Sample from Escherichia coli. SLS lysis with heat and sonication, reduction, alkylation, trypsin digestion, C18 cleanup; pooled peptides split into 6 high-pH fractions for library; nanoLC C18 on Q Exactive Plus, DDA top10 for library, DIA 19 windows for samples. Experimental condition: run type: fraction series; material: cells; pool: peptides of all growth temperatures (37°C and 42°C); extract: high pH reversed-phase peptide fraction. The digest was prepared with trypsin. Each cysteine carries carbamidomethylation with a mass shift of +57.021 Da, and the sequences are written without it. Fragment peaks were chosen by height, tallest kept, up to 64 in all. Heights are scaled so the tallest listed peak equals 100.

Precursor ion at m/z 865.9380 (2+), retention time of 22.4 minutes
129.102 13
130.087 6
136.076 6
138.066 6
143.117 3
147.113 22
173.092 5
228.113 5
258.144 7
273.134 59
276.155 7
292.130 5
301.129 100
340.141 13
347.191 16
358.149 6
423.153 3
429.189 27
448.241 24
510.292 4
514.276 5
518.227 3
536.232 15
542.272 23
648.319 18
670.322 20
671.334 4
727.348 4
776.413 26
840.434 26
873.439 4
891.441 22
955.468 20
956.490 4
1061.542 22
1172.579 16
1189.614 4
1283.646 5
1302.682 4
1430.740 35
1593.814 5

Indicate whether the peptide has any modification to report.
Modified: yes (deamidation on N9).

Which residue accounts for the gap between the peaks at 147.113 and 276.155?
The residue mass of glutamate (E) is 129.043, which matches the gap of 129.042.

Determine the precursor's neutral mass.
1729.861 Da, obtained as 2 × (m/z − 1.00728).

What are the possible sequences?
HYGALQGLN[Deamidated]KAETAEK, high

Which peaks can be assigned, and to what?
| m/z | ion |
|---|---|
| 129.102 | y1-H2O |
| 130.087 | y1-NH3 |
| 136.076 | imm Y |
| 147.113 | y1 |
| 173.092 | internal TA |
| 258.144 | y2-H2O |
| 273.134 | a2 |
| 276.155 | y2 |
| 292.130 | internal YGA |
| 301.129 | b2 |
| 340.141 | b3-H2O |
| 347.191 | y3 |
| 358.149 | b3 |
| 429.189 | b4 |
| 448.241 | y4 |
| 514.276 | a5 |
| 542.272 | b5 |
| 648.319 | y6 |
| 670.322 | b6 |
| 727.348 | b7 |
| 776.413 | y7 |
| 840.434 | b8 |
| 873.439 | y8-H2O |
| 891.441 | y8 |
| 955.468 | b9 |
| 1061.542 | y10 |
| 1172.579 | y11-NH3 |
| 1189.614 | y11 |
| 1283.646 | b12 |
| 1302.682 | y12 |
| 1430.740 | y14 |
| 1593.814 | y15 |

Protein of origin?
2,3-bisphosphoglycerate-dependent phosphoglycerate mutase (gpmA, P62709), residues 91 to 106.

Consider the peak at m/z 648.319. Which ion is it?
The peak at m/z 648.319 belongs to y6, i.e. the last 6 residues (AETAEK), charge 1+.

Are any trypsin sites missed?
n = 1; after K10.

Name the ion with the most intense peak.
Peak m/z 301.129 -> b2: the first 2 residues (HY), charge 1+.